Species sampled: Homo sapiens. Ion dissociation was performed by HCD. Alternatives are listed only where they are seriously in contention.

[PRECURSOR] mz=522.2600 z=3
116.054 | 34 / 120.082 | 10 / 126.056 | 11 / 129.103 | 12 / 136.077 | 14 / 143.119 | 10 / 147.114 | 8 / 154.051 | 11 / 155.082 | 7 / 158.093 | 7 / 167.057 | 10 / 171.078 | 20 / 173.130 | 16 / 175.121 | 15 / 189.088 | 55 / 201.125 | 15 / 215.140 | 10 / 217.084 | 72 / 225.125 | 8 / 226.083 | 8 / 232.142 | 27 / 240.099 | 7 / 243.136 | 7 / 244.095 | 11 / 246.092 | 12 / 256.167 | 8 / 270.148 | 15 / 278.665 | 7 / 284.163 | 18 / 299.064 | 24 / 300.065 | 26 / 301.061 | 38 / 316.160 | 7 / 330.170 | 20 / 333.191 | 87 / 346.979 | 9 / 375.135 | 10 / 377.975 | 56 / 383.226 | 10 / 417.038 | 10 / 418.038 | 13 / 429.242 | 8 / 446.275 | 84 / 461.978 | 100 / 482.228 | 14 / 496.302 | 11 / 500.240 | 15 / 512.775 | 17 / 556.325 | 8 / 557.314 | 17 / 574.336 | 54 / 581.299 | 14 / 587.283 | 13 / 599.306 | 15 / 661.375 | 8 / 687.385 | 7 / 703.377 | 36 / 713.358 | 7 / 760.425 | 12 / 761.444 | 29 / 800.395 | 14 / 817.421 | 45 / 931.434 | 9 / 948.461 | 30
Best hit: SELSTVMNEQITGR (prob. 0.90)
Modifications: none
Chemical formula: C63H109N19O25S
Calculated mass: 1563.7563 Da
Mass error: +1.2 ppm
Bonds covered: 10 of 13
Source protein: Dedicator of cytokinesis protein 10 (DOCK10, Q96BY6)
Location: 2139-2152
Species: Homo sapiens
Precursor neutral mass: 1563.758 Da
Order not shown by the fragments: S1-E2, S4-V6
Fragment matches: 158.093 y1-NH3 | 173.130 int. LS-CO | 175.121 y1 | 189.088 a2 | 201.125 int. LS | 215.140 int. IT | 217.084 b2 | 225.125 int. EL-H2O | 226.083 int. NE-H2O | 232.142 y2 | 243.136 int. EL | 244.095 int. NE | 246.092 int. MN | 278.665 y5-H2O 2+ | 316.160 y3-NH3 | 330.170 b3 | 333.191 y3 | 375.135 int. MNE | 446.275 y4 | 500.240 b5-H2O | 556.325 y5-H2O | 557.314 y5-NH3 | 574.336 y5 | 599.306 b6-H2O | 703.377 y6 | 800.395 y7-NH3 | 817.421 y7 | 931.434 y8-NH3 | 948.461 y8